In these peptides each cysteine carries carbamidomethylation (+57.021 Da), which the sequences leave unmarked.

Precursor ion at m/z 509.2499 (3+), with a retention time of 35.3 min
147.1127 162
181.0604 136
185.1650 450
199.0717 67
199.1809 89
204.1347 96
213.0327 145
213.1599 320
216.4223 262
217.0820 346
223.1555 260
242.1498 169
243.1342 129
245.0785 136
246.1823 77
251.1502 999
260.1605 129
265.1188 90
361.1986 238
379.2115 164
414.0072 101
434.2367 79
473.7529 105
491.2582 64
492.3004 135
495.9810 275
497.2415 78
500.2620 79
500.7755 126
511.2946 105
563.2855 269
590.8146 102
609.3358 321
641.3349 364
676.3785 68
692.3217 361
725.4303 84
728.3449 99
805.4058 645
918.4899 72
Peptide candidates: {"DETM[+15.9949]RPSTAFQVK": 0.90}
Mods: oxidation on M4
Chemical formula: C64H104N18O23S
Cleavages seen: 4 of 12
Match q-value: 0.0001
From protein: Contactin-1 (CNTN1, Q28106)
Species: Bos taurus
Observed mass: 1524.728 Da
Order taken from the database: D1-E2, M4-Q11
Peak identities: 641.3349 (y11++) | 217.0820 (a2+) | 609.3358 (y11-CH4SO++) | 147.1127 (y1+) | 245.0785 (b2+) | 590.8146 (y10++) | 246.1823 (y2+) | 676.3785 (y6-NH3+)
Likely also present: VLLEESTAR [z=2] - 213.1599 (b2+) | 434.2367 (y4+) | 692.3217 (y6+) | 805.4058 (y7+) | 918.4899 (y8+)

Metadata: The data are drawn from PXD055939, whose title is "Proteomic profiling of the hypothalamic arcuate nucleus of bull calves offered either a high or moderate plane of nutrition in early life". The sample originates from Bos taurus. Recorded for this sample: material: hypothalamic arcuate nucleus. Enzyme: trypsin. Instrument: Q Exactive HF, HCD.